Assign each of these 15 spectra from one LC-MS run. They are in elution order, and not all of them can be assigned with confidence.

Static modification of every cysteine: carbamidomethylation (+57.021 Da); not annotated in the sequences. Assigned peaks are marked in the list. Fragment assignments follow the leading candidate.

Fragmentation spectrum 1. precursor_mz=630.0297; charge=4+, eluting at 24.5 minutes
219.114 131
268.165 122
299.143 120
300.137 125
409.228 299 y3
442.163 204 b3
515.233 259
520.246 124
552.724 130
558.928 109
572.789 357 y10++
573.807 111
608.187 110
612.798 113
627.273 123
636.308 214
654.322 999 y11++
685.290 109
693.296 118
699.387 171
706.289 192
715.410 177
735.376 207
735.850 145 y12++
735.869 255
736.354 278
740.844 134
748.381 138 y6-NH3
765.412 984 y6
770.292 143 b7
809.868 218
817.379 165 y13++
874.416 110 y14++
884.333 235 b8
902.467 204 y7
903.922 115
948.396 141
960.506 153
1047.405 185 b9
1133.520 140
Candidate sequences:
1) YYDGDVGNYYYGQGHPMKPHR [strong, 90%]
Molecular formula: C114H153N31O33S
Monoisotopic mass: 2516.0968 Da
Bonds covered: 9 of 20
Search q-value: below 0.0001
Order not fixed by the main ion series: Y1-D3, G4-G7, G12-G14, P16-K18, P19-R21

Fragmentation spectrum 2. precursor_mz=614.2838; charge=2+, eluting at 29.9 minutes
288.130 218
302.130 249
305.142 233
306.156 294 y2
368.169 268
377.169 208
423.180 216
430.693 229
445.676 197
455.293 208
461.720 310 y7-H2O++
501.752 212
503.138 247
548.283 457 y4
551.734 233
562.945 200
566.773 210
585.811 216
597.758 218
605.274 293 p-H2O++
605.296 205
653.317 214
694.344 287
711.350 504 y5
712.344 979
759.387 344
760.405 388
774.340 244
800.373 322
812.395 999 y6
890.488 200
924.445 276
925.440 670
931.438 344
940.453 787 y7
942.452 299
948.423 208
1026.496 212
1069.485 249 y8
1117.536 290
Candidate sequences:
1) SAEQTYELMR [very strong, 99%]
Molecular formula: C51H82N14O19S
Monoisotopic mass: 1226.5601 Da
Bonds covered: 6 of 9
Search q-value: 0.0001
Order not fixed by the main ion series: S1-A2, E7-L8, M9-R10

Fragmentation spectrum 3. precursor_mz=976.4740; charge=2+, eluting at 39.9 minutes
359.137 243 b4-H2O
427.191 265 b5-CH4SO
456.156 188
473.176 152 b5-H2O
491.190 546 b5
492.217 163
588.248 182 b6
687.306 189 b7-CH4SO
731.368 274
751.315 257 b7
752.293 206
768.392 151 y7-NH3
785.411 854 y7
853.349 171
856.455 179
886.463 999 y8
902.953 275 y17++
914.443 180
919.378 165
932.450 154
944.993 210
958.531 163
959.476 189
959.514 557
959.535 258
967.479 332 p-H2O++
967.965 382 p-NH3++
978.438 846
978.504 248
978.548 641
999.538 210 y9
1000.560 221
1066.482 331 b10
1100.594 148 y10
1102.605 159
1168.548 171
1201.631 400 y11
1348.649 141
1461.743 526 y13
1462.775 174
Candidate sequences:
1) M[+15.9949]AGTNPYTTITPQEINGK [strong, 90%]
Molecular formula: C83H134N22O30S
Monoisotopic mass: 1950.9357 Da
Bonds covered: 8 of 17
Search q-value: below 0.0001
Order not fixed by the main ion series: A2-N5, P12-K18

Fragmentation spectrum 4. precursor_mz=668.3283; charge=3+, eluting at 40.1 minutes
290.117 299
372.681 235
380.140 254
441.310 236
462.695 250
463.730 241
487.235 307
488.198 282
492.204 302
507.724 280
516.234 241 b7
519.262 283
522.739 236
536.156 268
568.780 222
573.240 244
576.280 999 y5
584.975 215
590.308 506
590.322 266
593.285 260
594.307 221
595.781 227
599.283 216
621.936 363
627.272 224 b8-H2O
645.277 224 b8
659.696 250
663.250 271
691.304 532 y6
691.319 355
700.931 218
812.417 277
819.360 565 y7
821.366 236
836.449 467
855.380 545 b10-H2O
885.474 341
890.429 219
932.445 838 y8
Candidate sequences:
1) TAGAGTGEVEVVIQDPM[+15.9949]GQK [moderate, 80%]
2) TAGAGTGEVEVVIQDP[+15.9949]MGQK [very weak, 5%]

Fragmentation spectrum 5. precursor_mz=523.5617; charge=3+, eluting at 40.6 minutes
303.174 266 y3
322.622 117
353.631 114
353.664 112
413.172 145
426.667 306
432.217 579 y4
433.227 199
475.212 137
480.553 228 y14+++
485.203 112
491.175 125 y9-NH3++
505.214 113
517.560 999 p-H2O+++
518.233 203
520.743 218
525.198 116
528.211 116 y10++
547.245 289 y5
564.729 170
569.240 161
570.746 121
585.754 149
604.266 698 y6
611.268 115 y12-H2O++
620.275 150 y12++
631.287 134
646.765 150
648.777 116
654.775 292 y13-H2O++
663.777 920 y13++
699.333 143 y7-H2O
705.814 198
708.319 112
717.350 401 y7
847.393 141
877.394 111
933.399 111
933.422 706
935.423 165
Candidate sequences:
1) ELSLAGNELGDEGAR with a calcium ion in place of two protons (+37.947 Da); the site is not settled [strong, 90%]

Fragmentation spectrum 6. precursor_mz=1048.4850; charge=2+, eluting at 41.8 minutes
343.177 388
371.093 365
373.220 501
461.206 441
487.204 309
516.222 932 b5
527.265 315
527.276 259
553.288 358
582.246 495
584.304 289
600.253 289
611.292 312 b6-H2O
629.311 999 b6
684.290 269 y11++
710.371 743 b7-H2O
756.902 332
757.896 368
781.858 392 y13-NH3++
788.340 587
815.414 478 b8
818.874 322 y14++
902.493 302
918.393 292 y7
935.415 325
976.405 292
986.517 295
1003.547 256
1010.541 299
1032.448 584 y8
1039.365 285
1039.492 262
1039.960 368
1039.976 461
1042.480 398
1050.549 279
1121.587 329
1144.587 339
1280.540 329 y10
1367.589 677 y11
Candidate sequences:
1) EVTEGIVSTFNMHQQSCK picked at isotope +1 [strong, 90%]
Molecular formula: C87H139N25O31S2
Monoisotopic mass: 2093.9510 Da
Bonds covered: 7 of 17
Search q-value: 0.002
Order not fixed by the main ion series: E1-E4, T9-F10, M12-K18

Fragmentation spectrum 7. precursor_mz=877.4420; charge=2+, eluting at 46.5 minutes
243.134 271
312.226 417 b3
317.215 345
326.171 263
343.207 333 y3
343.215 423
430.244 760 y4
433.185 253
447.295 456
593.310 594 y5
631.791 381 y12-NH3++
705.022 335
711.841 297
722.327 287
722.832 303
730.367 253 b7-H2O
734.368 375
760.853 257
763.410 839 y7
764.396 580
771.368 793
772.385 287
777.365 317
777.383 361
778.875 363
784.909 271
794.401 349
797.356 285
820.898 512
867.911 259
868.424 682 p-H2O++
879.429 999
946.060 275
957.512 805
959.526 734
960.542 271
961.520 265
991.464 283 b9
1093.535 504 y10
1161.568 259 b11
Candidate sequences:
1) VVIYDASDQGLYSAPR [moderate, 80%]

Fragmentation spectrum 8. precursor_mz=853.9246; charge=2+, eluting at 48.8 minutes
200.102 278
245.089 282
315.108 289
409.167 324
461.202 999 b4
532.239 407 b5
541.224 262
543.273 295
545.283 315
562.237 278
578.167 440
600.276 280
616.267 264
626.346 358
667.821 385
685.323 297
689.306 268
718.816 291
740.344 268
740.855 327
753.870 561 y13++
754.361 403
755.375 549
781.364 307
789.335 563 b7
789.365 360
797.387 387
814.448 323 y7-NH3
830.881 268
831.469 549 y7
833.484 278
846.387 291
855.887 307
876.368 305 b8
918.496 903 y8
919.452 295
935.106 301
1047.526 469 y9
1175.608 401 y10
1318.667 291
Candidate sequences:
1) TVMEAQESPLFNNVK [strong, 85%]
Molecular formula: C74H119N19O25S
Monoisotopic mass: 1705.8345 Da
Bonds covered: 6 of 14
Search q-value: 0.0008
Order not fixed by the main ion series: T1-V2, M3-E4, P9-K15

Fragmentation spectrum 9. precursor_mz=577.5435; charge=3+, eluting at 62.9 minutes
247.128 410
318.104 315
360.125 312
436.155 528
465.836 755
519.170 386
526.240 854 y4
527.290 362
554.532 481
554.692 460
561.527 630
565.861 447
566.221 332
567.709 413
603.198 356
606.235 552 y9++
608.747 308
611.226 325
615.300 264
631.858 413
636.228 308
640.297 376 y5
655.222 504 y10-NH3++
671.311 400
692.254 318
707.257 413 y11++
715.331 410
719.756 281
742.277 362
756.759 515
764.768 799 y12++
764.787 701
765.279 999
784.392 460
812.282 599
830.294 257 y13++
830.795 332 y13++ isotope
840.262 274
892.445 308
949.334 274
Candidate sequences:
1) AMDSDWFAENYMGR and a calcium ion in place of two protons (+37.947 Da), position not fixed by the fragments [weak, 40%]

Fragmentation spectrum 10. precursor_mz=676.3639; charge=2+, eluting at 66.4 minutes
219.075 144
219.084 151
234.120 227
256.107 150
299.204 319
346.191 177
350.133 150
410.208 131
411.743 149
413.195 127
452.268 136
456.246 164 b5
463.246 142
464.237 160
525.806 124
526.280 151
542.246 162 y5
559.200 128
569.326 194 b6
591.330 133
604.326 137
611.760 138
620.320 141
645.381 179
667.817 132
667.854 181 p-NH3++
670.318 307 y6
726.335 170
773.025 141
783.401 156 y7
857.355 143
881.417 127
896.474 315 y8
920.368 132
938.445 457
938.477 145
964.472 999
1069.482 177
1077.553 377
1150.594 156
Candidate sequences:
1) LGGVELLQDTLGH [moderate, 75%]

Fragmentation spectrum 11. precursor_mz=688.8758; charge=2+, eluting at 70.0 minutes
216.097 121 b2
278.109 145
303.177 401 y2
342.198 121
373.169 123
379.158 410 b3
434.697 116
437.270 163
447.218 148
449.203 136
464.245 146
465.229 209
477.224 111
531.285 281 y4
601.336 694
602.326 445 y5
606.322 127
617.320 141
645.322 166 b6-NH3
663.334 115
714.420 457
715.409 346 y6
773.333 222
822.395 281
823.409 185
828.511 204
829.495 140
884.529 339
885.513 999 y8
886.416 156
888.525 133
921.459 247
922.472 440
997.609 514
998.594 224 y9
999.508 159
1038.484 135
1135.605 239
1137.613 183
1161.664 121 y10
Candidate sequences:
1) TNYLGLLAIN[+0.9840]QR [strong, 95%]
Molecular formula: C61H101N17O19
Monoisotopic mass: 1375.7460 Da
Bonds covered: 7 of 11
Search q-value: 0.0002
Order not fixed by the main ion series: T1-N2, G5-L6, I9-N10, Q11-R12

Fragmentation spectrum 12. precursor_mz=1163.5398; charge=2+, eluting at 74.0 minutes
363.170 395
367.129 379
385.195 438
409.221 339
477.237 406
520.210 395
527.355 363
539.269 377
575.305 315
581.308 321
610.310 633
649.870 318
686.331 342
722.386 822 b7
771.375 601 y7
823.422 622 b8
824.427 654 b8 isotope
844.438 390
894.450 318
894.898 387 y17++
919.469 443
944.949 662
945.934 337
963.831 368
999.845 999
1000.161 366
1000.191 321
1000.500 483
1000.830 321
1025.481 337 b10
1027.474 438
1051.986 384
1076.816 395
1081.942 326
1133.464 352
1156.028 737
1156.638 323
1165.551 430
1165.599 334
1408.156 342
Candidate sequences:
1) GFSFVAITSDDESQAMQTVGVH [weak, 50%]

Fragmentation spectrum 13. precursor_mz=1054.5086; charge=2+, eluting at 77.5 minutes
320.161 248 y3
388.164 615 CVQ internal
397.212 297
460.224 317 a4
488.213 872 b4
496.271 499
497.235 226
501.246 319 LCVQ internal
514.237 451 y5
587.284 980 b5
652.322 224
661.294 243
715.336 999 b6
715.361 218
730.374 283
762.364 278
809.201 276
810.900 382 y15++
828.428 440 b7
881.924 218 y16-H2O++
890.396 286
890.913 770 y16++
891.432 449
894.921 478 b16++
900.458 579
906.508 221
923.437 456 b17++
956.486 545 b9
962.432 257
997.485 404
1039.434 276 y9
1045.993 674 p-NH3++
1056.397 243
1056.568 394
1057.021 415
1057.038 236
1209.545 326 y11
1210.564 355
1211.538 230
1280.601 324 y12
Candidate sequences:
1) DVLCVQIAGLCHDLGHGPF [very strong, 99%]
Molecular formula: C92H142N26O27S2
Monoisotopic mass: 2106.9979 Da
Bonds covered: 11 of 18
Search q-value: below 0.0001
Order not fixed by the main ion series: D1-L3, C11-L14, G15-H16, P18-F19

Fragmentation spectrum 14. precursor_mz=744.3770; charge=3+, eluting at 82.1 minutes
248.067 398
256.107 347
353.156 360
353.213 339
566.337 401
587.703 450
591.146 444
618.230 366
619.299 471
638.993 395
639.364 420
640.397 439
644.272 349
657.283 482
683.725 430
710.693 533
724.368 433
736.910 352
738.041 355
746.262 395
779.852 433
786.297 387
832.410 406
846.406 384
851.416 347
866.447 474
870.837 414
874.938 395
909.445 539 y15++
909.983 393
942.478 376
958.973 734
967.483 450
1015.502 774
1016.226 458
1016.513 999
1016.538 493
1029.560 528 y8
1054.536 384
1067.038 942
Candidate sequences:
1) VTVNTNMVDLN[+0.9840]DYLQHILK [very weak, 25%]
2) VTVNTN[+0.9840]MVDLNDYLQHILK [very weak, 15%]

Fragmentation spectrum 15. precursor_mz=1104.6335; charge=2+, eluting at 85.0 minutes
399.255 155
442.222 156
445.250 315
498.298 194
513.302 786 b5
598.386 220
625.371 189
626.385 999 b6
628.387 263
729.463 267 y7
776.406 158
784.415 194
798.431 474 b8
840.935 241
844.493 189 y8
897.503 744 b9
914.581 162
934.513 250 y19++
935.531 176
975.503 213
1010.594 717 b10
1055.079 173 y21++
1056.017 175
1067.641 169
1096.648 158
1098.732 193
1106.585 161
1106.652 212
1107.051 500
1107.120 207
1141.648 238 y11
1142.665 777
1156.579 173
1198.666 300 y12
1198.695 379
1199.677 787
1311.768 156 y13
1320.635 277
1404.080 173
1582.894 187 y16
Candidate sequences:
1) VQITAIGDVLGPSIN[+0.9840]GLASLIR [strong, 90%]
Molecular formula: C98H170N26O31
Monoisotopic mass: 2207.2525 Da
Bonds covered: 10 of 21
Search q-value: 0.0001
Order not fixed by the main ion series: Q2-I3, T4-A5, G7-D8, P12-I14, G16-R22

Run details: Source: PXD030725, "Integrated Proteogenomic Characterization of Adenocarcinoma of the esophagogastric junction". Sample origin: Homo sapiens. Sample conditions: material: esophagogastric junction tissue. The digest was prepared with trypsin. Acquired on autoflex.